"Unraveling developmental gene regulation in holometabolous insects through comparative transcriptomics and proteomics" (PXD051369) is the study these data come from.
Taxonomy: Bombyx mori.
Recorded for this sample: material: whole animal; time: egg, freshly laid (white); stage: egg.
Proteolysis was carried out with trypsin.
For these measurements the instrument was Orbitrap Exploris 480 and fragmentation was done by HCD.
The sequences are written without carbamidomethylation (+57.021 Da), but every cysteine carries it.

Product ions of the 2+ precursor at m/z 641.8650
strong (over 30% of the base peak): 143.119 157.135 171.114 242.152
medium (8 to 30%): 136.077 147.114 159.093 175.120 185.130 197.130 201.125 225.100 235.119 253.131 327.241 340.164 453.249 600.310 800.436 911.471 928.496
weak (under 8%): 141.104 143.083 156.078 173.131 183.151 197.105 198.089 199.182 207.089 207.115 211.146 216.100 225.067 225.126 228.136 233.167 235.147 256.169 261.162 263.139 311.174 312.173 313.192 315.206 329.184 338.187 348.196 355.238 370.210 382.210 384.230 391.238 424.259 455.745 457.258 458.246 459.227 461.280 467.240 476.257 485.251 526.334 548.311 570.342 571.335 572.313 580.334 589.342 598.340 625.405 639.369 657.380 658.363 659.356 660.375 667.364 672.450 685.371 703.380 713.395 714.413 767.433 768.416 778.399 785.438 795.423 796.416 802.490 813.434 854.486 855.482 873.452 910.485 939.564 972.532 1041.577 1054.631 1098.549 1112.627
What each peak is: b3 (242.152); b2 (171.114); AI-CO internal (157.135); a2 (143.119); y7 (800.436); y3 (340.164); SH internal (225.100); y2 (253.131); a4 (327.241); y8-NH3 (911.471); y8 (928.496); y2-H2O (235.119); AI internal (185.130); y4 (453.249); SI internal (201.125); FISH internal (485.251); IQS-H2O internal (311.174); SIF internal (348.196); ISH internal (338.187); AIQ internal (313.192); y8-H2O²⁺ (455.745); IQS internal (329.184); b4 (355.238); y8-H2O (910.485); y10 (1112.627); SH-CO internal (197.105); AAI internal (256.169); y9 (1041.577); QS internal (216.100); SIFI internal (461.280); QSIF internal (476.257); IF-CO internal (233.167); IF internal (261.162); SI-CO internal (173.131); AAIQ internal (384.230); QS-H2O internal (198.089); AA internal (143.083); SH-H2O internal (207.089)
Best match: VAAIQSIFISHP
ID confidence: firm, 99%
Modified residues: none | Chemical formula: C60H95N15O16 | Calculated monoisotopic mass: 1281.7081 Da | Precursor mass error: +5.7 ppm | Backbone bonds with an ion: 7 of 11 | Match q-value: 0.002 | Peptide ends: one end was not made by the enzyme | Order not fixed by the main ion series: V1-A2, S6-F8, H11-P12